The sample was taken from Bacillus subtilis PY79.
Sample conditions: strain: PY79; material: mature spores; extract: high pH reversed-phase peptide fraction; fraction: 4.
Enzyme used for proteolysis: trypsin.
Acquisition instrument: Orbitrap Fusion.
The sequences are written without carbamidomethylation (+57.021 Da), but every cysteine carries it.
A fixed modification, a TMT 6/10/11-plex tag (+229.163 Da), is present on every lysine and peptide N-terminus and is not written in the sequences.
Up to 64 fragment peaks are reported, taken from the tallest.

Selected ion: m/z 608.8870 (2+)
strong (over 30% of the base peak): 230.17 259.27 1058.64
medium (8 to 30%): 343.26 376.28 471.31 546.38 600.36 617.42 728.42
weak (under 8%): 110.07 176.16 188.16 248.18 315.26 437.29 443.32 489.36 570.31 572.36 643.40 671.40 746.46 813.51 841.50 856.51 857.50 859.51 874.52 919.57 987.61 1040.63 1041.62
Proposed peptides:
- LQEAGIK (0.99)
Mods: only the fixed ones
Precursor mass error: +0.1 ppm
Matched intensity: 49%
Bond coverage: 6 of 6
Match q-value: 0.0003
Source protein: Glucose-1-phosphate thymidylyltransferase (rmlA, P39629)
Protein positions: 41-47
Protein's organism: Bacillus subtilis
Residues the ladder does not order: none
Peaks accounted for: cleaved tag 230.17, a_1 315.26, b_1 343.26, y_1 376.28, a_2 443.32, b_2 471.31, y_2 489.36, y_3 546.38, a_3 572.36, b_3 600.36, y_4 617.42, a_4 643.40, b_4 671.40, b_5 728.42, y_5 746.46, a_6 813.51, b_6 841.50, y_6-H2O 856.51, y_6-NH3 857.50, y_6 874.52